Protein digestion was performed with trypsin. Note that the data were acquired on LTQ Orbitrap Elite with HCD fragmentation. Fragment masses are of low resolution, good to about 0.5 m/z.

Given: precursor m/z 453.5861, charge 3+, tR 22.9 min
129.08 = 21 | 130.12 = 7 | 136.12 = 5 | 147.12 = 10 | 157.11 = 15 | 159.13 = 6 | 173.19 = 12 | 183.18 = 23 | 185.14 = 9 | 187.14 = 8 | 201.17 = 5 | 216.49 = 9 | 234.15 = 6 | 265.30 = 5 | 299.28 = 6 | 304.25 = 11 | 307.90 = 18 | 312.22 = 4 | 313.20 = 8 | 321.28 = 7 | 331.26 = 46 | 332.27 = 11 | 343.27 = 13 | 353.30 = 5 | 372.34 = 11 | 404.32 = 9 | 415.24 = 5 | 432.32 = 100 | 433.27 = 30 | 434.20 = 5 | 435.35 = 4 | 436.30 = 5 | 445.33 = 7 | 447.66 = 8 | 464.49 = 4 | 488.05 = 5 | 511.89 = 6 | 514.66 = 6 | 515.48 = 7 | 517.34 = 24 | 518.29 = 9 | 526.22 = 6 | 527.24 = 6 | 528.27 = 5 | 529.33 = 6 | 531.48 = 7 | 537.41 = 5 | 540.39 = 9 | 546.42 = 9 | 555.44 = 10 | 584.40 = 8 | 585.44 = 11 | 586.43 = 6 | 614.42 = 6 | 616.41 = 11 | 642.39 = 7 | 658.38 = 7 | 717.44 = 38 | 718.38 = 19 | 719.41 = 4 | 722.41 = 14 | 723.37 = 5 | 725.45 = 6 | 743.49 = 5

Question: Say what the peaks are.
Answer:
147.12,y1 +K
234.15,y2 +S
331.26,y3 +P
517.34,y5 +GE
616.41,y6 +V
717.44,y7 +T
464.49,y9++ +PI
304.25,b2 +RF
432.32,b3 +Q
529.33,b4 +P
642.39,b5 +I
743.49,b6 +T
372.34,b6++
415.24,b3-NH3
725.45,b6-H2O
404.32,a3
129.08,a1 or y1-H2O
433.27,b3 iso1
518.29,y5 iso1
718.38,y7 iso1

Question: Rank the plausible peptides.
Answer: RFQPITVGEPSK - very strong

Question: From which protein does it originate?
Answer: ATPase AAA-2 domain protein (Ccel_0327, B8I5P7, Ruminiclostridium cellulolyticum), residues 335 to 346.